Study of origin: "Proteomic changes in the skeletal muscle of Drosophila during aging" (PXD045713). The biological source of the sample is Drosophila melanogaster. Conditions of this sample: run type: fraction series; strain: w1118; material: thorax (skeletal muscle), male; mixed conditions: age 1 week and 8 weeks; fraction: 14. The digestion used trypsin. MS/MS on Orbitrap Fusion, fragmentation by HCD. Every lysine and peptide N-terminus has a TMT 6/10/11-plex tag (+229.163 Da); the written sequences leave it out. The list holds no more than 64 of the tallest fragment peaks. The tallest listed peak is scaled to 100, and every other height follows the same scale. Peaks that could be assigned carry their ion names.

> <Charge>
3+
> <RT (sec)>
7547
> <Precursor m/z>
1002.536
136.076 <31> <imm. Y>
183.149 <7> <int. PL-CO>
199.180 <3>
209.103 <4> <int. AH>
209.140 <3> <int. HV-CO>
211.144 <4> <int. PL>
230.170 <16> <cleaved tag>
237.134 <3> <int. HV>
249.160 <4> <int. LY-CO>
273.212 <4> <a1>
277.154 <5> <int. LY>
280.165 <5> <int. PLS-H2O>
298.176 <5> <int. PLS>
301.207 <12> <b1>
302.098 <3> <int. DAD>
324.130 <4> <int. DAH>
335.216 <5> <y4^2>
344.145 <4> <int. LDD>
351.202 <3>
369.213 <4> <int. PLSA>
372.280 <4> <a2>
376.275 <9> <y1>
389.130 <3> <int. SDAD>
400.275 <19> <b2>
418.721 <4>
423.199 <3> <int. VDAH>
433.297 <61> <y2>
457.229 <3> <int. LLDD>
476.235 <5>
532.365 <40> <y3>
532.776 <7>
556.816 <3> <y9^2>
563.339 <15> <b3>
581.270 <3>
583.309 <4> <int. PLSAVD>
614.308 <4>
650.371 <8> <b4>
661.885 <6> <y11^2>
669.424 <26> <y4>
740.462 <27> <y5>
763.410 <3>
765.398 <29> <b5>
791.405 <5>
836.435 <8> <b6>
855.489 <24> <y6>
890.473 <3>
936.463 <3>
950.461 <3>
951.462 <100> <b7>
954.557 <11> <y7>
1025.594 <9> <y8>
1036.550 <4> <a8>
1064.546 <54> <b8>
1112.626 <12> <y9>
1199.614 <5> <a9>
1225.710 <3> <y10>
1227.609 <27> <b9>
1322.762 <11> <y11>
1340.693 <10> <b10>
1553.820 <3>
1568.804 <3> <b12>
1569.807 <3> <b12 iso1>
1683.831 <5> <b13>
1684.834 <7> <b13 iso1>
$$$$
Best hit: AVYSDADLYLLDDPLSAVDAHVGK
Match probability: 99%
Close rivals: none close
Modified residues: only the fixed ones
Theoretical neutral mass: 3004.5799 Da
Bond coverage: 22 of 23
Source protein: ABC-type glutathione-S-conjugate transporter (MRP, Q7KTC0)
Species: Drosophila melanogaster
Order not fixed by the main ion series: L11-D12